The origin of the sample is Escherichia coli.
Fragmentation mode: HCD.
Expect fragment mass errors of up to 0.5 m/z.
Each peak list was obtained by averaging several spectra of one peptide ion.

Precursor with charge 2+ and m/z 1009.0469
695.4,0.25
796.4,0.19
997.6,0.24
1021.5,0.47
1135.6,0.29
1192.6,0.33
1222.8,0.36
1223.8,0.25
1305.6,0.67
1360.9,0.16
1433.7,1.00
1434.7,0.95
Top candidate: Q[Gln->pyro-Glu]PFSNTHLINGIQPNLLK (prob. 0.90)
Elemental formula: C92H145N25O26
Theoretical neutral mass: 2016.0793 Da
Explained intensity: 89%
Backbone bonds with an ion: 6 of 17
Source protein: NADH-quinone oxidoreductase subunit F (nuoF, P31979)
Protein positions: 425-442
Order not fixed by the main ion series: Q1-H7, P14-K18
Ions assigned:
| m/z | ion |
|---|---|
| 1222.8 | y11 |
| 1021.5 | b9 |
| 1135.6 | b10 +N |
| 1192.6 | b11 +G |
| 1305.6 | b12 +I |
| 1433.7 | b13 +Q |
| 695.4 | y6-NH3 |
| 1223.8 | y11 isotope |
| 1434.7 | b13 isotope |